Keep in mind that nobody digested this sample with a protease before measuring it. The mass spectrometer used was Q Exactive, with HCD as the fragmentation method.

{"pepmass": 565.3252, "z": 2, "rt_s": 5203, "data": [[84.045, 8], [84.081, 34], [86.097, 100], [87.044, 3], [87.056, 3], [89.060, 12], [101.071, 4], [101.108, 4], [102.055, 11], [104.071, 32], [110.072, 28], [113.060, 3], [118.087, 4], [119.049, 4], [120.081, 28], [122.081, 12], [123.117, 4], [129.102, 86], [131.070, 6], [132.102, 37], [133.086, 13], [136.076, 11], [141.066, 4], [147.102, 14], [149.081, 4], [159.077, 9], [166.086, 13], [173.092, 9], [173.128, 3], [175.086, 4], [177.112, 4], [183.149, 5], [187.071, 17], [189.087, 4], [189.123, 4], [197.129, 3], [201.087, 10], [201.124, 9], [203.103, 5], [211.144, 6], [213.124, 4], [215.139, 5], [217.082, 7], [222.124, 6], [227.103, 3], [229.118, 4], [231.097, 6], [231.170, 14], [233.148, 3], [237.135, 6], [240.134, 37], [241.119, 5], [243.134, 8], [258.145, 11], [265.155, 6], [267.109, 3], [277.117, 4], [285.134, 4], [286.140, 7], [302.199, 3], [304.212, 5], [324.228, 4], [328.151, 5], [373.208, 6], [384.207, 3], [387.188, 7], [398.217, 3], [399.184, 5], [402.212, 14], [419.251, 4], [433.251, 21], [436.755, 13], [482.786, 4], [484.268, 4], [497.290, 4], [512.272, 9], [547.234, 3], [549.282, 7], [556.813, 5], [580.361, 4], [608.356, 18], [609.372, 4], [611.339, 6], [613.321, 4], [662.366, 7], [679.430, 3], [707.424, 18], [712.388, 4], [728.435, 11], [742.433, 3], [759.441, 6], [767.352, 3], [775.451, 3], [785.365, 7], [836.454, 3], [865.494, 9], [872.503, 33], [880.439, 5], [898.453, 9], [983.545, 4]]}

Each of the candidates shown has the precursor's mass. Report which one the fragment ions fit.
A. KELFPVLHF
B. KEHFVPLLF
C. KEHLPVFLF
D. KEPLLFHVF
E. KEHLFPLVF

The answer is D. Matches (b and y ions) = 5 for A, 5 for B, 5 for C, 13 for D and 8 for E.

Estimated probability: 0.99
Annotated peaks: 84.045 [imm. E-H2O] | 84.081 [imm. K-NH3] | 86.097 [imm. L/I] | 101.108 [a1] | 102.055 [imm. E] | 110.072 [imm. H] | 120.081 [imm. F] | 166.086 [y1] | 240.134 [b2-H2O] | 241.119 [b2-NH3] | 258.145 [b2] | 265.155 [y2] | 324.228 [int(PLL)] | 398.217 [int(LFH)] | 402.212 [y3] | 433.251 [b7^2] | 436.755 [y7^2] | 482.786 [b8^2] | 497.290 [int(LFHV)] | 549.282 [y4] | 556.813 [parent-NH3^2] | 608.356 [int(PLLFH)] | 662.366 [y5] | 707.424 [int(PLLFHV)] | 728.435 [b6] | 775.451 [y6] | 865.494 [b7] | 872.503 [y7]